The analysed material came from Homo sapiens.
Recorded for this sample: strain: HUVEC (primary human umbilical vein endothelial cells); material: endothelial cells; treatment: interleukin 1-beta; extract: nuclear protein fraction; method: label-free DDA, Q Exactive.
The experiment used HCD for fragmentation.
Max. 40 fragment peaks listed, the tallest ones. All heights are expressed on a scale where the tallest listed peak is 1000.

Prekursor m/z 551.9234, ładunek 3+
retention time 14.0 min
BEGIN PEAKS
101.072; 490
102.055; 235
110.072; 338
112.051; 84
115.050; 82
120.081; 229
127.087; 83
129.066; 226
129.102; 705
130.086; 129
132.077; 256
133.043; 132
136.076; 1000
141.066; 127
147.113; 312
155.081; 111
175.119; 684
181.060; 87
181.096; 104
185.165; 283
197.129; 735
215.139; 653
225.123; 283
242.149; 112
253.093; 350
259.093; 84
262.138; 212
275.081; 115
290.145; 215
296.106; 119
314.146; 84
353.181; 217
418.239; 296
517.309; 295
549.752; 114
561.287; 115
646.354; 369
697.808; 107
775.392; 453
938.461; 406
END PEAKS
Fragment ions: 101.072 immonium Q, 102.055 a1, 133.043 immonium C(cam), 136.076 immonium Y, 175.119 y1, 215.139 a2, 225.123 b2-18, 242.149 internal LQ, 259.093 internal EE, 275.081 internal NC(+57.02), 290.145 y2, 314.146 internal QAN, 353.181 b3-18, 418.239 y3, 517.309 y4, 549.752 y8^2+, 646.354 y5, 697.808 y11-17^2+, 775.392 y6, 938.461 y7
Proposed sequence: ELQANC(+57.02)YEEVKDR
Probability: 99%
Modifications: carbamidomethylation on C6
Intensity explained: 58%
Bond coverage: 8 of 12
Protein's organism: Homo sapiens